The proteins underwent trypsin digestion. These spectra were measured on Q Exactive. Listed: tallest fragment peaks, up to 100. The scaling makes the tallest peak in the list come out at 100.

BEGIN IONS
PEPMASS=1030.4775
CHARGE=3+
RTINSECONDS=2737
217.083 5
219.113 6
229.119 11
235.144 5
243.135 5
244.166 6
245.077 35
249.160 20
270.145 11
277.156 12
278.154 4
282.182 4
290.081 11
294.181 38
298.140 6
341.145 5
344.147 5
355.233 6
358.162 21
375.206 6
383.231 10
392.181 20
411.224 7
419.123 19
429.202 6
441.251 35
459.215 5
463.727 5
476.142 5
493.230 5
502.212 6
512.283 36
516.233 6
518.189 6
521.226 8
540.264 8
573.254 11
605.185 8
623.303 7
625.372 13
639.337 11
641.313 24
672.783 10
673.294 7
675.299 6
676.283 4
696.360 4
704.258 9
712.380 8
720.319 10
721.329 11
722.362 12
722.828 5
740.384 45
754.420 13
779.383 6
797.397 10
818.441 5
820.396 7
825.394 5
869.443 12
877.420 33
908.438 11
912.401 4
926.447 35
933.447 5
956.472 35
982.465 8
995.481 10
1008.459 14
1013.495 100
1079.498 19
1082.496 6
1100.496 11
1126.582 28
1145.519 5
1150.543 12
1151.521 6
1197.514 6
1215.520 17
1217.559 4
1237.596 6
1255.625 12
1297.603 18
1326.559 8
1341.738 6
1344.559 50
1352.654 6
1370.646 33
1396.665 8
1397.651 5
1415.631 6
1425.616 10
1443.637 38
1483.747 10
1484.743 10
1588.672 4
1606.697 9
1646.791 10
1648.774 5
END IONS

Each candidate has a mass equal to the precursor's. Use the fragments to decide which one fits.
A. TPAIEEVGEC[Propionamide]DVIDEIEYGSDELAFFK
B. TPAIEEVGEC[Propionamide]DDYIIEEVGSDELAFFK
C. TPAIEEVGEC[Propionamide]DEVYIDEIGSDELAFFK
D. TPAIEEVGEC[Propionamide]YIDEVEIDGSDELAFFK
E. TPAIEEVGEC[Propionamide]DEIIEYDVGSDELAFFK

C: TPAIEEVGEC[Propionamide]DEVYIDEIGSDELAFFK.

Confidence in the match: 0.85
Annotation: 294.181 is y2, 441.251 is y3, 512.283 is y4, 625.372 is y5, 754.420 is y6, 869.443 is y7, 956.472 is y8, 1013.495 is y9, 1126.582 is y10, 1255.625 is y11, 1370.646 is y12, 1483.747 is y13, 1646.791 is y14, 995.481 is y17++, 1082.496 is y18++, 270.145 is b3, 383.231 is b4, 641.313 is b6, 740.384 is b7, 797.397 is b8, 926.447 is b9, 1100.496 is b10, 1215.520 is b11, 1344.559 is b12, 1443.637 is b13, 1606.697 is b14, 277.156 is y2-NH3, 1237.596 is y11-H2O, 1352.654 is y12-H2O, 623.303 is b6-H2O, 908.438 is b9-H2O, 1197.514 is b11-H2O, 1326.559 is b12-H2O, 1425.616 is b13-H2O, 1588.672 is b14-H2O, 355.233 is a4, 1415.631 is a13, 217.083 is internal DE-CO, 219.113 is internal AF, 229.119 is internal EV, 243.135 is internal IE, 245.077 is internal DE, 282.182 is internal PAI, 290.081 is internal C[Propionamide]D, 344.147 is internal DEV, 358.162 is internal EEV, 392.181 is internal EVY, 411.224 is internal PAIE, 419.123 is internal EC[Propionamide]D, 476.142 is internal GEC[Propionamide]D, 518.189 is internal C[Propionamide]DEV, 521.226 is internal YIDE, 540.264 is internal PAIEE, 639.337 is internal PAIEEV, 1484.743 is y13 13C